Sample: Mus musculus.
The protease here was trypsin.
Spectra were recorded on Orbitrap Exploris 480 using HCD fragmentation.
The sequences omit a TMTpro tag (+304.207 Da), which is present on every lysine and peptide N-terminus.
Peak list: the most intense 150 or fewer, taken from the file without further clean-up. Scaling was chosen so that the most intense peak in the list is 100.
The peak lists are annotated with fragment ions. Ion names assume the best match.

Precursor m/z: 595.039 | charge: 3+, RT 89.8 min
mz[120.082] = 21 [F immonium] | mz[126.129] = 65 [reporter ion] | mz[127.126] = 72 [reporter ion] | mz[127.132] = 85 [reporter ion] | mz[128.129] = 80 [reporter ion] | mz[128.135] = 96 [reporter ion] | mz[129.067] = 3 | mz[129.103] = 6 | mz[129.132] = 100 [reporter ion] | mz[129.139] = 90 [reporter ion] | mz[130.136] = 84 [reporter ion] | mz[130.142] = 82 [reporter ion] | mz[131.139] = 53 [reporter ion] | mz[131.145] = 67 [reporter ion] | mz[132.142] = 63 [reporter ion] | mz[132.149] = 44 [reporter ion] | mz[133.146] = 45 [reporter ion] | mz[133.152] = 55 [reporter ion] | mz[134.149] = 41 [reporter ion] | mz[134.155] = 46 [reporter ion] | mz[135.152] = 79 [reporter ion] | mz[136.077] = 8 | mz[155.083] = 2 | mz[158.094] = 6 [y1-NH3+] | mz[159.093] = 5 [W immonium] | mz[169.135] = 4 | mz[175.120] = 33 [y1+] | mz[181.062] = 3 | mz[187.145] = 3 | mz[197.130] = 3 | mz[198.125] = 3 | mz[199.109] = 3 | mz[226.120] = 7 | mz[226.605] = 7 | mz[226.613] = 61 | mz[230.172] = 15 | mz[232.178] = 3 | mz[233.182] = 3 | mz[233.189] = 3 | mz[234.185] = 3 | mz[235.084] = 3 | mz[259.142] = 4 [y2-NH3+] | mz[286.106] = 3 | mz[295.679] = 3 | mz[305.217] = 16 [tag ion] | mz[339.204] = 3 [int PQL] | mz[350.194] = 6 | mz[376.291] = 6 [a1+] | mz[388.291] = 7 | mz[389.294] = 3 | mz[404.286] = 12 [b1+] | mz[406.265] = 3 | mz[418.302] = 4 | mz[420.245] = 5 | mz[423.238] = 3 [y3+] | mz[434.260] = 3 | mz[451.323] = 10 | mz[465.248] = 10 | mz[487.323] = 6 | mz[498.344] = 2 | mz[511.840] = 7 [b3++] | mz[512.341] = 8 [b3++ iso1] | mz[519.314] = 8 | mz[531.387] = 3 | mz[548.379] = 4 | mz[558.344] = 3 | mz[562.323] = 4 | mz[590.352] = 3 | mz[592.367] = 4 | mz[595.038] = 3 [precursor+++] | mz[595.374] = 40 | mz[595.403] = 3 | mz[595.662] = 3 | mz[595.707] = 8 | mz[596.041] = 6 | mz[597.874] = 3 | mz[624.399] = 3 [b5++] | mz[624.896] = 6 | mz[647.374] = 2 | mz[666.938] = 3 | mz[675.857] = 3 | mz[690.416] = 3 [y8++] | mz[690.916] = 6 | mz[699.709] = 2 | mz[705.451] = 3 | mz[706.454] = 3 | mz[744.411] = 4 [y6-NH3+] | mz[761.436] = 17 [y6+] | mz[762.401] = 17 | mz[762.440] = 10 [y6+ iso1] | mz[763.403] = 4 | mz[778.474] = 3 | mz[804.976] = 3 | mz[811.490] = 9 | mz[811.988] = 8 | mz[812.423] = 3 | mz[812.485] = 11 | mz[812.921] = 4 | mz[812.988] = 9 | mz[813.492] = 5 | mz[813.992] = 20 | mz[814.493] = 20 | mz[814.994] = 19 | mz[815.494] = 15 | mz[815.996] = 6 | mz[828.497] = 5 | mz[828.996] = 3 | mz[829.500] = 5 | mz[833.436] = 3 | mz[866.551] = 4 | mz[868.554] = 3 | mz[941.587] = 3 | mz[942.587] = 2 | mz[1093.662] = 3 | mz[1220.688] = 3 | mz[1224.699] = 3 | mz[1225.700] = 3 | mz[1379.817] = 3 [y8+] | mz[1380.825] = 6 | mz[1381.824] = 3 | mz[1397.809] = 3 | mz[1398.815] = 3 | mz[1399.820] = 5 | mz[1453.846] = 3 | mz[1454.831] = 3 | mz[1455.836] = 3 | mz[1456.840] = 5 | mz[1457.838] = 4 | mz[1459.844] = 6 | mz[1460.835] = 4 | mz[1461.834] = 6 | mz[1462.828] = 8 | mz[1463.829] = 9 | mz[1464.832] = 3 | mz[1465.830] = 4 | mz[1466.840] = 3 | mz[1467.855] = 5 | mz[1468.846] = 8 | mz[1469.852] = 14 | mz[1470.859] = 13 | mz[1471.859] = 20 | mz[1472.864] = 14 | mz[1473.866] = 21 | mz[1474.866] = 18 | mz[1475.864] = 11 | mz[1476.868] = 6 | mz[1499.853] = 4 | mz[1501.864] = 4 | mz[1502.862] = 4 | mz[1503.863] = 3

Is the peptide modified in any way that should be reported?
Negative.

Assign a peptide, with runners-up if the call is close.
* VWKPQLFTR (0.99)